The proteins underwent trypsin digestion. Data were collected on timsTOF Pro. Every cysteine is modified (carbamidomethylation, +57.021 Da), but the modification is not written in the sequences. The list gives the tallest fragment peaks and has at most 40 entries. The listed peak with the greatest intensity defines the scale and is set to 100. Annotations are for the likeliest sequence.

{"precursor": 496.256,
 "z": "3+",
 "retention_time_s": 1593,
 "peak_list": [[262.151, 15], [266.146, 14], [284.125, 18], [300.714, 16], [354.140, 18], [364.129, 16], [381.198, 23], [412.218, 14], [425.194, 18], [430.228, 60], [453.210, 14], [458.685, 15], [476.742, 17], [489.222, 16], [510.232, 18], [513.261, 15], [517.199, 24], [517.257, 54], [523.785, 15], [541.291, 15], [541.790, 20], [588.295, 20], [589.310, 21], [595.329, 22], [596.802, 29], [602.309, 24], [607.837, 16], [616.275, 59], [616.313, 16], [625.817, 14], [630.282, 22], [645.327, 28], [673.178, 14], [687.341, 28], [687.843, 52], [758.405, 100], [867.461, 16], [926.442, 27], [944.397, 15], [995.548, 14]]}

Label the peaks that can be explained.
430.228 y4
517.257 y5
588.295 y6
758.405 y8
541.291 y11 2+
687.341 y13 2+
630.282 b5
412.218 y4-H2O
596.802 y12-H2O 2+
476.742 b9-H2O 2+
284.125 PEG internal
354.140 ESH internal
453.210 ESHV internal
517.199 YESH internal

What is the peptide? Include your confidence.
IYESHVGIASPEGK - 99%

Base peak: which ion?
m/z 758.405 is labelled y8, which refers to the last 8 residues (GIASPEGK), charge 1+.

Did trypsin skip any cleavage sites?
No.